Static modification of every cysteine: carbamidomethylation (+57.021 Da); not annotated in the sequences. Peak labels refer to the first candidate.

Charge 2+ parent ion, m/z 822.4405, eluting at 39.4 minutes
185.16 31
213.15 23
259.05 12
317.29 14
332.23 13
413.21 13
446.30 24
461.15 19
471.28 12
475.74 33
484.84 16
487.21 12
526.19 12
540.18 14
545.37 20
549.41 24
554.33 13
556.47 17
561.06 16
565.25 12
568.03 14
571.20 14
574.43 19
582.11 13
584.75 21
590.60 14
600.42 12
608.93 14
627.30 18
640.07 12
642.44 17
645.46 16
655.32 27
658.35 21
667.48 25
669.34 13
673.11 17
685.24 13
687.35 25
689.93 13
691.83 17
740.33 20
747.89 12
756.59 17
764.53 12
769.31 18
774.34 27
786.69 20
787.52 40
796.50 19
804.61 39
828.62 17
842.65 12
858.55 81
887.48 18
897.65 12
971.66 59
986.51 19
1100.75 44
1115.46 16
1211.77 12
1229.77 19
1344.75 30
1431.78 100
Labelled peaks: y13 1431.78, y8 858.55, y9 971.66, y10 1100.75, y7 787.52, a2 185.16, y12 1344.75, b6-H2O 655.32, y4 446.30, b2 213.15, y6 658.35, y5 545.37, y11 1229.77, b9 986.51, y12(2+) 673.11, a6 645.46, y3 317.29
Best hit: VLSDEEIAELVELGK
Chance of being right: 99%
Formula: C72H122N16O27
Monoisotopic mass: 1642.8665 Da
Mass error: -0.1 ppm
Matched intensity: 43%
Bonds covered: 11 of 14
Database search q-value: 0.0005
Measured neutral mass: 1642.866 Da
Stretches of unproven order: V1-L2, L13-K15

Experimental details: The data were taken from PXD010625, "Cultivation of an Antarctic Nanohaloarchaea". The proteins were cleaved with trypsin. What were the spectra measured on? Orbitrap Fusion Lumos. Expect fragment mass errors of up to 0.5 m/z.